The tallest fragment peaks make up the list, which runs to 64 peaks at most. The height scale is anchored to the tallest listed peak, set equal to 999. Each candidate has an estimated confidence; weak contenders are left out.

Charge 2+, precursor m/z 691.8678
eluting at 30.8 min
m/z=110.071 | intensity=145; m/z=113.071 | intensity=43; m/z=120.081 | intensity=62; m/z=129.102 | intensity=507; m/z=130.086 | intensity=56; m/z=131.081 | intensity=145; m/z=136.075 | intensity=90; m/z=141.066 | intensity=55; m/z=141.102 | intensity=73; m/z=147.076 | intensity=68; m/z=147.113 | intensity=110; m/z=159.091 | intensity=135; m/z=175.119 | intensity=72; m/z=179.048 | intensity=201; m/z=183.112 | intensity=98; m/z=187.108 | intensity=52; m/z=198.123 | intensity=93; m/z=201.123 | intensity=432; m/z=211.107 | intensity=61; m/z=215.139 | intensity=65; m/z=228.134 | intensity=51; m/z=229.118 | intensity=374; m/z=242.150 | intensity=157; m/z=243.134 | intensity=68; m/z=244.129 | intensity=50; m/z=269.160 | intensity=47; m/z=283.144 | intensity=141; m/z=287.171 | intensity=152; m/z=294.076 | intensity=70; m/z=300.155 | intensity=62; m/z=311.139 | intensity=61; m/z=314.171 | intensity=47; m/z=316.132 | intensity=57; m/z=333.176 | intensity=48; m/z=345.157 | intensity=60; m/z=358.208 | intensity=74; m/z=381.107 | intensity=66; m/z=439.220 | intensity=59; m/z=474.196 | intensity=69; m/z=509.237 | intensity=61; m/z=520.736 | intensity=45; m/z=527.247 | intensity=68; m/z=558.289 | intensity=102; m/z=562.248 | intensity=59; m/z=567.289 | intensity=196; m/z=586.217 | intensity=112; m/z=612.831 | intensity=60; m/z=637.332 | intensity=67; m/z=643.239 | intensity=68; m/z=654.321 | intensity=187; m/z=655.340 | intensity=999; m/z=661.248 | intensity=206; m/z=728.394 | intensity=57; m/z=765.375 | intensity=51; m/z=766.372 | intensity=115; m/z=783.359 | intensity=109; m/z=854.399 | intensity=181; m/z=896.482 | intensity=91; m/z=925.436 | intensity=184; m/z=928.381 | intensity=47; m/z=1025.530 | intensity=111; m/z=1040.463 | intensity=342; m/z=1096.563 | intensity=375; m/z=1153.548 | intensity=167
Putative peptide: [Carbamidomethyl]-TKAELQPPQGEK
Confidence in the match: favoured
Annotated peaks: 655.340 y6, 129.102 y1-H2O, 1096.563 y10, 287.171 b2, 131.081 a1, 766.372 y7-NH3, 1025.530 y9, 147.113 y1, 558.289 y5, 896.482 y8, 358.208 b3, 637.332 y6-H2O, 509.237 PPQGE internal, 612.831 y11²⁺, 728.394 b6, 130.086 y1-NH3, 333.176 y3, 269.160 b2-H2O, 314.171 AEL internal

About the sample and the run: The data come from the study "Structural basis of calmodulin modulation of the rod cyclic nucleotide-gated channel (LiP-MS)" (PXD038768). The sample was prepared from Bos taurus. Experimental condition: material: rod outer segment membranes. Peptides were produced with trypsin as the protease. Precursors were fragmented using HCD; instrument: Orbitrap Exploris 480.